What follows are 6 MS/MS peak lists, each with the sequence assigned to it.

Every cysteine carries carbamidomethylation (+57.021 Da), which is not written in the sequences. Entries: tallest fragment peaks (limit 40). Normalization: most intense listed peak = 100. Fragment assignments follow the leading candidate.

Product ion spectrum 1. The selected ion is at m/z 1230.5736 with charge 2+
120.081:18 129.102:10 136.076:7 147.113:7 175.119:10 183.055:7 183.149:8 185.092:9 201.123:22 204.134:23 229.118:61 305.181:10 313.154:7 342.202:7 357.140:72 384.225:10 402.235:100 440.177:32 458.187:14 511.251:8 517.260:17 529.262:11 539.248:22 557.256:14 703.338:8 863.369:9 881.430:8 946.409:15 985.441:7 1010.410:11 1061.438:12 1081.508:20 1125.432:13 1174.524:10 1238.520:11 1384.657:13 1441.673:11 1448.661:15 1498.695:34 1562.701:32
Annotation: 147.113 = y1+ +K; 204.134 = y2+ +G; 305.181 = y3+ +T; 402.235 = y4+ +P; 517.260 = y5+ +D; 703.338 = y6+ +W; 863.369 = y7+ +C; 1010.410 = y8+ +M(+15.99); 1125.432 = y9+ +D; 1238.520 = y10+ +L; 1448.661 = y12+ +PI; 1562.701 = y14+ +GG; 229.118 = b2+ +VE; 342.202 = b3+ +L; 129.102 = y1-H2O+; 384.225 = y4-H2O+; 946.409 = y8-CH4SO+; 1061.438 = y9-CH4SO+; 1174.524 = y10-CH4SO+; 1384.657 = y12-CH4SO+; 1441.673 = y13-CH4SO+; 1498.695 = y14-CH4SO+; 201.123 = a2+; 185.092 = int(PS); 357.140 = int(PSGD); 458.187 = int(PSGDT); 557.256 = int(PSGDTV)
Proposed peptide: VELPSGDTVGGPILDM(+15.99)CWDPTGK - 99%
Chemical formula: C106H166N26O37S2 | Organism: Spodoptera frugiperda | Residues whose order the peaks leave open: V1-E2, P4-V9, P12-I13

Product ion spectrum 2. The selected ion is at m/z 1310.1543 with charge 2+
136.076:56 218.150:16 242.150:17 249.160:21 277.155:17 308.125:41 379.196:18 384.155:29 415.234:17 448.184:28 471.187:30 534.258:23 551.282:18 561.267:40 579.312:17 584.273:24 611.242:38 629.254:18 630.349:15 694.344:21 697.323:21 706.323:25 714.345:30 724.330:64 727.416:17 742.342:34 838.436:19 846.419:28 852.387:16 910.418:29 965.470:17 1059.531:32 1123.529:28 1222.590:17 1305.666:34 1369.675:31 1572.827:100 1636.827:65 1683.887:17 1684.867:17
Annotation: 218.150 = y2+ +AK; 579.312 = y5+ +M(+15.99)TI; 694.344 = y6+ +D; 910.418 = y8+ +TD; 1123.529 = y10+ +NV; 1222.590 = y11+ +V; 1369.675 = y12+ +F; 1636.827 = y15+ +PAV; 742.342 = b7+; 630.349 = y6-CH4SO+; 846.419 = y8-CH4SO+; 1059.531 = y10-CH4SO+; 1305.666 = y12-CH4SO+; 1572.827 = y15-CH4SO+; 561.267 = b6-H2O+; 724.330 = b7-H2O+; 965.470 = b9-H2O+; 714.345 = a7+; 308.125 = int(SGY); 384.155 = int(GYY); 415.234 = int(PAVF); 471.187 = int(SGYY); 136.076 = Y immonium
Proposed peptide: IGTSGYYIQPAVFVNVTDDM(+15.99)TIAK - 90%
Chemical formula: C118H183N27O38S | Organism: Spodoptera frugiperda | Residues whose order the peaks leave open: I1-Y7, I8-Q9, P10-V12, N15-V16, T17-D18, M20-I22, A23-K24

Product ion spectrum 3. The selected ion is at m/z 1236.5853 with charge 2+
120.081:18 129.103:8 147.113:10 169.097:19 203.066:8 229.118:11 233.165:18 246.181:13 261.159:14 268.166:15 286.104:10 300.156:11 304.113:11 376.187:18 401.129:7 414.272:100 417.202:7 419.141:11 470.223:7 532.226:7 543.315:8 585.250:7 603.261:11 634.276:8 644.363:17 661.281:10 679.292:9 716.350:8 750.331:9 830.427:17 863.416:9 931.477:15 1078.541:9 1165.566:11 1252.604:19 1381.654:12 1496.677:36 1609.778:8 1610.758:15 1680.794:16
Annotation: 147.113 = y1+ +K; 246.181 = y2+ +V; 414.272 = y4+ +PA; 543.315 = y5+ +E; 644.363 = y6+ +T; 830.427 = y8+ +GE; 931.477 = y9+ +T; 1078.541 = y10+ +F; 1165.566 = y11+ +S; 1252.604 = y12+ +S; 1381.654 = y13+ +E; 1496.677 = y14+ +D; 1680.794 = y16+ +AI; 261.159 = b2+ +LF; 376.187 = b3+ +D; 679.292 = b6+ +STD; 863.416 = b8+ +LA; 129.103 = y1-H2O+; 661.281 = b6-H2O+; 233.165 = a2+; 169.097 = int(PA); 203.066 = int(DS); 229.118 = int(DL); 268.166 = int(PAV); 286.104 = int(DST-H2O); 300.156 = int(DLA); 304.113 = int(DST); 419.141 = int(DSTD); 120.081 = F immonium
Proposed peptide: LFDSTDLAIDESSFTGETEPAVK - 99%
Chemical formula: C108H166N24O42 | Residues whose order the peaks leave open: L1-F2, S4-D6, G16-E17, P20-A21

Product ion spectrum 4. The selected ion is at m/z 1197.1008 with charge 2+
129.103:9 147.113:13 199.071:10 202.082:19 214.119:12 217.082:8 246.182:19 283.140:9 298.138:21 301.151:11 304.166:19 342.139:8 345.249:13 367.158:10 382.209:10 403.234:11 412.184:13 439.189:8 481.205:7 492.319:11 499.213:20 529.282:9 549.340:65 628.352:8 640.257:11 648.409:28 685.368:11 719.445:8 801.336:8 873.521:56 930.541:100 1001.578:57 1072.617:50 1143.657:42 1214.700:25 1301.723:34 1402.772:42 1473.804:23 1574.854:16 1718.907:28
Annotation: 147.113 = y1+ +K; 246.182 = y2+ +V; 345.249 = y3+ +V; 492.319 = y4+ +F; 549.340 = y5+ +G; 648.409 = y6+ +V; 719.445 = y7+ +A; 873.521 = y9+ +PG; 930.541 = y10+ +G; 1001.578 = y11+ +A; 1072.617 = y12+ +A; 1143.657 = y13+ +A; 1214.700 = y14+ +A; 1301.723 = y15+ +S; 1402.772 = y16+ +T; 1473.804 = y17+ +A; 1574.854 = y18+ +T; 1718.907 = y20+ +GS; 217.082 = b2+ +ES; 129.103 = y1-H2O+; 199.071 = b2-H2O+; 298.138 = b3-H2O+; 412.184 = b4-H2O+; 499.213 = b5-H2O+; 801.336 = b9-H2O+; 202.082 = int(NS); 214.119 = int(VN); 283.140 = int(AGPG); 301.151 = int(SVN); 304.166 = int(VGF); 382.209 = int(PGAVG); 403.234 = int(VGFV); 529.282 = int(PGAVGF)
Proposed peptide: ESVNSSAGSTATSAAAAGPGAVGFVVK - 99%
Chemical formula: C101H165N29O38 | Residues whose order the peaks leave open: E1-S2, V3-A7, G8-S9, P19-G20

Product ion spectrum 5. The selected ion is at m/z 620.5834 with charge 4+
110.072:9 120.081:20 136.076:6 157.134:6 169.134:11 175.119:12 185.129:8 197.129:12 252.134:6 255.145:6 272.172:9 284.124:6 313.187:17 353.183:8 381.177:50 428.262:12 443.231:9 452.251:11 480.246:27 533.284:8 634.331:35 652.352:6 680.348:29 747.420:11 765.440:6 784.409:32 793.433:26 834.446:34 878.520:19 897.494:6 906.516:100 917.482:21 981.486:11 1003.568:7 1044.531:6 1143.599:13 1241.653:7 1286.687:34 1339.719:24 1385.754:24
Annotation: 175.119 = y1+ +R; 272.172 = y2+ +P; 533.284 = y4+ +NF; 634.331 = y5+ +T; 747.420 = y6+ +I; 834.446 = y7+ +S; 981.486 = y8+ +M(+15.99); 680.348 = b6+; 793.433 = b7+ +L; 906.516 = b8+ +L; 1003.568 = b9+ +P; 1286.687 = b12+ +PGE; 1385.754 = b13+ +V; 255.145 = y2-NH3+; 917.482 = y8-CH4SO+; 652.352 = a6+; 765.440 = a7+; 878.520 = a8+; 252.134 = int(PPG); 284.124 = int(PGE); 381.177 = int(PPGE); 480.246 = int(PPGEV); 110.072 = H immonium; 120.081 = F immonium
Proposed peptide: RAEVSHLLPPGEVIM(+15.99)SITNFPR - 99%
Chemical formula: C110H179N31O32S | Residues whose order the peaks leave open: R1-H6, P10-E12, N19-F20

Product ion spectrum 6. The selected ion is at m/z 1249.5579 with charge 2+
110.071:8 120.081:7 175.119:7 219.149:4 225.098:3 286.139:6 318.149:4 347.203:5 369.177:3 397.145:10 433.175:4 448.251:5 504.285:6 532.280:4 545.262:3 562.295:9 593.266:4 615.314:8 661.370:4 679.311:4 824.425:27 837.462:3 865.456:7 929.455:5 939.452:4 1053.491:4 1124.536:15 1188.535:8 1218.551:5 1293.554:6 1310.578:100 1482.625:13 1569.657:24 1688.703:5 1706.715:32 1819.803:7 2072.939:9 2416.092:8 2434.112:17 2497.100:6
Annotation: 175.119 = y1+ +R; 347.203 = y3+ +AT; 448.251 = y4+ +T; 562.295 = y5+ +N; 824.425 = y7+ +YV; 939.452 = y8+ +D; 1053.491 = y9+ +N; 1310.578 = y11+ +PC; 1482.625 = y13+ +GD; 1569.657 = y14+ +S; 1706.715 = y15+ +H; 1819.803 = y16+ +I; 532.280 = b5+; 679.311 = b6+ +M(+15.99); 929.455 = b8+ +IH; 1188.535 = b11+ +SGD; 545.262 = y5-NH3+; 1293.554 = y11-NH3+; 1688.703 = y15-H2O+; 2072.939 = y19-CH4SO+; 615.314 = b6-CH4SO+; 865.456 = b8-CH4SO+; 1124.536 = b11-CH4SO+; 219.149 = a2+; 504.285 = a5+; 225.098 = int(HS); 286.139 = int(DGL); 318.149 = int(GLM(+15.99)); 397.145 = int(HSGD); 433.175 = int(DGLM(+15.99)); 110.071 = H immonium; 120.081 = F immonium
Proposed peptide: FVDGLM(+15.99)IHSGDPCNDYVNTATR - 99%
Chemical formula: C105H160N30O37S2 | Residues whose order the peaks leave open: F1-L5, G10-D11, P12-C13, Y16-V17, A20-T21

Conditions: Organisms in this study: Spodoptera frugiperda and Trichoplusia ni. The enzyme used for digestion was trypsin. Processing: isotope clusters collapsed and converted to charge 1; other peaks left as measured.